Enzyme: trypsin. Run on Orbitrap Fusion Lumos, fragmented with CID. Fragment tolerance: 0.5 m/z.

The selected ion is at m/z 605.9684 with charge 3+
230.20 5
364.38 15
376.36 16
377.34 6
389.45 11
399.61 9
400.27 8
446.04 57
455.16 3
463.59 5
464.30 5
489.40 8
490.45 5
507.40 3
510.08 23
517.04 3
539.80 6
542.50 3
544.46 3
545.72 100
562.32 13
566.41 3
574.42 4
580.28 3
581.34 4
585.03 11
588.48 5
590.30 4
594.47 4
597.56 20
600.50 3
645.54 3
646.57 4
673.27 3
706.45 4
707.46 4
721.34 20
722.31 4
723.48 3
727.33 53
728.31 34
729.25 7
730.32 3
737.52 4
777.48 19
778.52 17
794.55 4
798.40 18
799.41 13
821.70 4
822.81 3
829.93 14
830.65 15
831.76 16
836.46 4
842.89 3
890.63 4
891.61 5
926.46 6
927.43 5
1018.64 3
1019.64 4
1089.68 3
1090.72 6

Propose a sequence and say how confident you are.
(+229.16)-TVFEALQAPAC(+57.02)HEN
How sure: 99%

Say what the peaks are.
y6++ = 364.38; b5++ = 389.45; y7++ = 399.61; b6++ = 446.04; b7++ = 510.08; b8++ = 545.72; b9-H2O++ = 585.03; b4 = 706.45; y6 = 727.33; b5 = 777.48; y7 = 798.40; b6 = 890.63; y8 = 926.46; b7 = 1018.64; b8 = 1089.68

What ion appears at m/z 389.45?
That peak, m/z 389.45, is b5++: the first 5 residues (TVFEA), charge 2+.